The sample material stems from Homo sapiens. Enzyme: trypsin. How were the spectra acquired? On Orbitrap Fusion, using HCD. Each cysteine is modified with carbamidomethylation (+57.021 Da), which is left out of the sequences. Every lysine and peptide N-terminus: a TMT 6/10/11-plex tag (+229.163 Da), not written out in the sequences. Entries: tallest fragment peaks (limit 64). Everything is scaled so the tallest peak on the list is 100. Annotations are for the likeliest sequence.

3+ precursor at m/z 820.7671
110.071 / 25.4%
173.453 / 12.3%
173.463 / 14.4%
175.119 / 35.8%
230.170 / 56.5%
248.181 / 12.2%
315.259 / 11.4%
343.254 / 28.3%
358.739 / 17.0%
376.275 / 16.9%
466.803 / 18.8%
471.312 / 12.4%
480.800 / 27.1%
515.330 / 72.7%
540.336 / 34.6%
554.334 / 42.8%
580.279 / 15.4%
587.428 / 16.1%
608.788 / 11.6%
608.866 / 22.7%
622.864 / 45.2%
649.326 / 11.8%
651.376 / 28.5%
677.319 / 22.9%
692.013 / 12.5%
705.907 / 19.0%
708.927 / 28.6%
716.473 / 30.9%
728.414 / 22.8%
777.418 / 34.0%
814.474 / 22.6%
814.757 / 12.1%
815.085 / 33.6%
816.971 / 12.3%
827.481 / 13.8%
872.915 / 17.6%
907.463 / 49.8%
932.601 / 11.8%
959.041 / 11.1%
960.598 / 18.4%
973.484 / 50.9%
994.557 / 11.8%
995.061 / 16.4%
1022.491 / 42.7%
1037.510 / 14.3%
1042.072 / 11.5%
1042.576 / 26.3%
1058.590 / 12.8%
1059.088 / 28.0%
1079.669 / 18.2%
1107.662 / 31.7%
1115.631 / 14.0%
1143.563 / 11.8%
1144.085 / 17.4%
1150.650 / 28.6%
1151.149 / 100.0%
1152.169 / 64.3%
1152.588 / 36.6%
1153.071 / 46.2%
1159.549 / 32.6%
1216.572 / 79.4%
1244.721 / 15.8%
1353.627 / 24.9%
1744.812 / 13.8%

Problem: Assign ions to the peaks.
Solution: y10 (1216.57), y4 (515.33), tag ion (230.17), b12(2+) (973.48), y7 (907.46), b6(2+) (622.86), b5(2+) (554.33), y8 (1022.49), y1 (175.12), b9(2+) (777.42), p-17(3+) (815.09), y9 (1159.55), b5 (1107.66), b2 (716.47), b7(2+) (651.38), b4(2+) (480.80), imm H (110.07), y11 (1353.63), y11(2+) (677.32), b4 (960.60), a5 (1079.67), y14(2+) (872.92), b2(2+) (358.74), b1 (587.43), b6 (1244.72), y9(2+) (580.28), b13(2+) (1037.51), y14 (1744.81), p-18(3+) (814.76), a4 (932.60), y10(2+) (608.79)

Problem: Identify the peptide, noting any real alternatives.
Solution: KEPFFHGHDNYDQLVR, 99%

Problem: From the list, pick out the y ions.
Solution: y1, y4, y7, y8, y9, y10, y11 and y14.